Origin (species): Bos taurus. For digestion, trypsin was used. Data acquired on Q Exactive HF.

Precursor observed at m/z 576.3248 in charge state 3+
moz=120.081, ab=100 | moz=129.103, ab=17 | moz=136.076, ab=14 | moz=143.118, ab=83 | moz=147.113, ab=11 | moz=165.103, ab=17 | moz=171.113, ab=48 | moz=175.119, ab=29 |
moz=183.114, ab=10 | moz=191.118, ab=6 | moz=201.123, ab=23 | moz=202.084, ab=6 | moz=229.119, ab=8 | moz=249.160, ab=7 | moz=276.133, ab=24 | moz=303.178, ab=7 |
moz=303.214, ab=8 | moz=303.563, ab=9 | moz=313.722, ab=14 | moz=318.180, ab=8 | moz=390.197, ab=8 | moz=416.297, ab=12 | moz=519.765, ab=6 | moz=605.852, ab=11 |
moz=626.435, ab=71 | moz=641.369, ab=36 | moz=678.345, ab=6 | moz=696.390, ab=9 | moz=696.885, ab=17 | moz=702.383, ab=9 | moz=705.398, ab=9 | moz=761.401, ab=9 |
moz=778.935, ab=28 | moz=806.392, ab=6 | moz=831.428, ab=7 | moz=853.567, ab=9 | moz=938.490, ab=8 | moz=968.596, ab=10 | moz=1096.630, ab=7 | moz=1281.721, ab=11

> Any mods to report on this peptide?
No, there is none to report.

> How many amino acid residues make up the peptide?
Residue count: 15.

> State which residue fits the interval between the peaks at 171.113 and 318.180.
The two peaks differ by 147.067; this matches phenylalanine (F), residue mass 147.068.

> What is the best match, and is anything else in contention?
AVFQANQDNLPILKR
P(correct): 0.99

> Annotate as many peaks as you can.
[(120.081, "immonium F"), (143.118, "a(2)"), (171.113, "b(2)"), (175.119, "y(1)"), (276.133, "internal-FQ"), (303.214, "y(2)"), (313.722, "y(5)^2"), (318.180, "b(3)"), (416.297, "y(3)"), (605.852, "y(10)^2"), (626.435, "y(5)"), (641.369, "y(11)^2"), (696.390, "y(12)-H2O^2"), (696.885, "y(12)-NH3^2"), (705.398, "y(12)^2"), (778.935, "y(13)^2"), (853.567, "y(7)"), (968.596, "y(8)"), (1096.630, "y(9)"), (1281.721, "y(11)")]

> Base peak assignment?
m/z 120.081 corresponds to immonium F, i.e. the immonium ion of phenylalanine.

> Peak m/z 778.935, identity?
m/z 778.935, ion y(13)^2, the last 13 residues (FQANQDNLPILKR), charge 2+.

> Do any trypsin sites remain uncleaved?
The missed-cleavage count is 1, with no cut after K14.